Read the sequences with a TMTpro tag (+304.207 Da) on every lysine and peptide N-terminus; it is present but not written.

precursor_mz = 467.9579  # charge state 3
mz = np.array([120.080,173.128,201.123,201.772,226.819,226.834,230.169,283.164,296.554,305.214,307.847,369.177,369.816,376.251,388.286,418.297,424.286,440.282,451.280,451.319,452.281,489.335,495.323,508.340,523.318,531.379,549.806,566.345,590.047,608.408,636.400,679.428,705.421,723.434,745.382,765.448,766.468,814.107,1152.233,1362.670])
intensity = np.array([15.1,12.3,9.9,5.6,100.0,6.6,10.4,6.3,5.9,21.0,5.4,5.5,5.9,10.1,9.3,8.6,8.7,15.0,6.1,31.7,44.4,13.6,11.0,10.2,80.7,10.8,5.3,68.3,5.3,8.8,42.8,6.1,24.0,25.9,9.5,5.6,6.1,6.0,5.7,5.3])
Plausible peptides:
1. FAISIDK [very strong]
PTMs: only the fixed ones; Molecular formula: C53[13C]14H110N10[15N]4O17; Share of listed intensity explained: 60%; Cleavages seen: 6 of 6; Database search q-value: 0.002; Precursor neutral mass: 1400.852 Da
Peak labels:
b2: 523.318
y2: 566.345
b1: 452.281
b3: 636.400
y1: 451.319
b4: 723.434
b4-H2O: 705.421
whole tag: 305.214
immonium F: 120.080
IS-CO internal: 173.128
a2: 495.323
IS internal: 201.123
a3: 608.408
a1: 424.286
y3: 679.428
y4: 766.468

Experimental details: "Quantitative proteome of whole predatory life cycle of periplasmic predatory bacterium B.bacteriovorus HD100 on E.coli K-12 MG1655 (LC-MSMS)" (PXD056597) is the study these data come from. organism=Bdellovibrio bacteriovorus HD100. Sample conditions: strain: HD100 and K-12 MG1655; material: cell pellet; genotype: wild type; medium: Ca/HEPES buffer. The sample was digested using trypsin. These spectra were measured on Orbitrap Fusion Lumos.